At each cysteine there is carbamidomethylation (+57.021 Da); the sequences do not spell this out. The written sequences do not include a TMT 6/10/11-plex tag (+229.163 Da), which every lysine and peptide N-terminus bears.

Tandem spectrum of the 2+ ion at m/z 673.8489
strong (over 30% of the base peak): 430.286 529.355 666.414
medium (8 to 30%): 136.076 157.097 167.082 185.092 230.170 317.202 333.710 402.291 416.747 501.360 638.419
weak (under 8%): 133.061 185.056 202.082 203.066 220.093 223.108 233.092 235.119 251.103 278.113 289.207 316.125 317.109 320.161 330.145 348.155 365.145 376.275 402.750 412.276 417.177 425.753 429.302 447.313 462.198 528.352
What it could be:
#1 SIVHPSYNSN | very high
Modified residues: only the fixed ones
Theoretical neutral mass: 1345.6829 Da
Mass error: +0.2 ppm
Share of listed intensity explained: 91%
From protein: Serine protease 1 (PRSS1, P00760)
Position in protein: 93-102
Species: Bos taurus
Precursor neutral mass: 1345.683 Da
Cleavage: one end was not made by the enzyme
Marked peaks: 133.061 (y1) | 136.076 (imm. Y) | 157.097 (internal PS-CO) | 167.082 (internal PS-H2O) | 185.092 (internal PS) | 202.082 (y2-H2O) | 203.066 (y2-NH3) | 220.093 (y2) | 223.108 (internal SY-CO) | 230.170 (tag ion) | 233.092 (internal SY-H2O) | 235.119 (internal HP) | 251.103 (internal SY) | 278.113 (internal YN) | 289.207 (a1) | 316.125 (y3-H2O) | 317.109 (y3-NH3) | 317.202 (b1) | 330.145 (internal PSY-H2O) | 348.155 (internal PSY) | 365.145 (internal SYN) | 402.291 (a2) | 412.276 (b2-H2O) | 416.747 (b6-H2O²⁺) | 425.753 (b6²⁺) | 430.286 (b2) | 462.198 (internal PSYN) | 501.360 (a3) | 529.355 (b3) | 638.419 (a4) | 666.414 (b4)

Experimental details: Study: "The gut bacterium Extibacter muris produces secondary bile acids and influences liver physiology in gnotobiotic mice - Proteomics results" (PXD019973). Organism: Mus musculus. Sample details: material: liver. Digestion enzyme: trypsin. The instrument was Q Exactive HF.